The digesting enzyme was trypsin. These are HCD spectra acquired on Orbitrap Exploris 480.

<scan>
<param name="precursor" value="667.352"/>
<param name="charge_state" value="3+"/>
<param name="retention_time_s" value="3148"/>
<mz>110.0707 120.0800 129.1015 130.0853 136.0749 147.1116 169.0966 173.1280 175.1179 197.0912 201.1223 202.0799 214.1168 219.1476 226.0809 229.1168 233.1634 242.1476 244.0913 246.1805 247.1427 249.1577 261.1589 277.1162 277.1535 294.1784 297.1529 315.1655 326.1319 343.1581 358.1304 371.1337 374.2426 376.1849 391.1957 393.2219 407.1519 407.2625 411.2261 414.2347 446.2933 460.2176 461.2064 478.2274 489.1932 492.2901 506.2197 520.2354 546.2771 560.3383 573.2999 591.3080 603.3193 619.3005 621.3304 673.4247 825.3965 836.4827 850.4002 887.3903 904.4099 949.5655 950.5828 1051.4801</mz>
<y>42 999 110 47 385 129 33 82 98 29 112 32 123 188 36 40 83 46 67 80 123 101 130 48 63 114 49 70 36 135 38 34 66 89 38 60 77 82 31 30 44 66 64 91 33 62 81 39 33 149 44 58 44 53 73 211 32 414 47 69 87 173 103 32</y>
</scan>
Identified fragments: imm(F) = 120.0800, y1-H2O = 129.1015, y1-NH3 = 130.0853, imm(Y) = 136.0749, y1 = 147.1116, int(SI-CO) = 173.1280, b2-NH3 = 197.0912, int(SI) = 201.1223, int(NS) = 202.0799, b2 = 214.1168, int(NE-H2O) = 226.0809, int(FL-CO) = 233.1634, int(NE) = 244.0913, y2 = 246.1805, int(YI-CO) = 249.1577, int(FL) = 261.1589, int(YI) = 277.1535, a3 = 315.1655, b3-NH3 = 326.1319, b3 = 343.1581, int(YIN) = 391.1957, int(NEY) = 407.1519, int(NSIV) = 414.2347, y4 = 446.2933, a4 = 478.2274, b4-NH3 = 489.1932, b4 = 506.2197, int(NEYI) = 520.2354, y5 = 560.3383, a5 = 591.3080, b5 = 619.3005, y6 = 673.4247, y7 = 836.4827, b8-NH3 = 887.3903, b8 = 904.4099, y8 = 949.5655, b9 = 1051.4801
Best candidate: VNEYIGNNFLYINSIVK (confident, 99%)
Elemental formula: C93H142N22O27
Calculated monoisotopic mass: 1999.0415 Da
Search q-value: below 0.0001